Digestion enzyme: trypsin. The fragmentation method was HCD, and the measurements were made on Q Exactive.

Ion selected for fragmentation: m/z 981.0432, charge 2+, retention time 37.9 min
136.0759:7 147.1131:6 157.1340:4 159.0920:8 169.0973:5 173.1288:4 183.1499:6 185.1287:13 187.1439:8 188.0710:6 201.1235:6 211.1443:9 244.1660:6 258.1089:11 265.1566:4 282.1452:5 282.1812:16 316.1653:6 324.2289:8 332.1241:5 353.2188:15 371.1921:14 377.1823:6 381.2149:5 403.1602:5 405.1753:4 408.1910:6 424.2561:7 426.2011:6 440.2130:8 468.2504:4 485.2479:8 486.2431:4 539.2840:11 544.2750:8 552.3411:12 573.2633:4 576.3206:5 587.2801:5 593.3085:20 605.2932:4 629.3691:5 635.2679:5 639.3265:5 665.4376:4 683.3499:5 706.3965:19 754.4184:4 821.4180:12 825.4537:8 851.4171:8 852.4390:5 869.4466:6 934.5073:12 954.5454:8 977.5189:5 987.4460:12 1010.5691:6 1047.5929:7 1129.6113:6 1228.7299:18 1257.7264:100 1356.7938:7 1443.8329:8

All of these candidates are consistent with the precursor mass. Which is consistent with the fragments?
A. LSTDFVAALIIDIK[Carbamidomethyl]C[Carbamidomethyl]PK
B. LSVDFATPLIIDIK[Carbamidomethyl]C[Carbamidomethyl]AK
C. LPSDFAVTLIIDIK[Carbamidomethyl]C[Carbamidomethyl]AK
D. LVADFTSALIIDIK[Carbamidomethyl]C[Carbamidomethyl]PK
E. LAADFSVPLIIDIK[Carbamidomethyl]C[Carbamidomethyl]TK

(E)
The number of matched b and y ions is 3 for A, 2 for B, 2 for C, 2 for D and 14 for E.

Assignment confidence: strong
What each peak is:
147.1131  y1
157.1340  a2
183.1499  int. PL-CO
185.1287  b2
211.1443  int. PL
258.1089  int. AAD
324.2289  int. PLI
371.1921  b4
405.1753  int. AADF
408.1910  y3
552.3411  int. PLIID
587.2801  b6-H2O
593.3085  y4
605.2932  b6
629.3691  y10++
706.3965  y5
821.4180  y6
934.5073  y7
1047.5929  y8
1257.7264  y10
1356.7938  y11
1443.8329  y12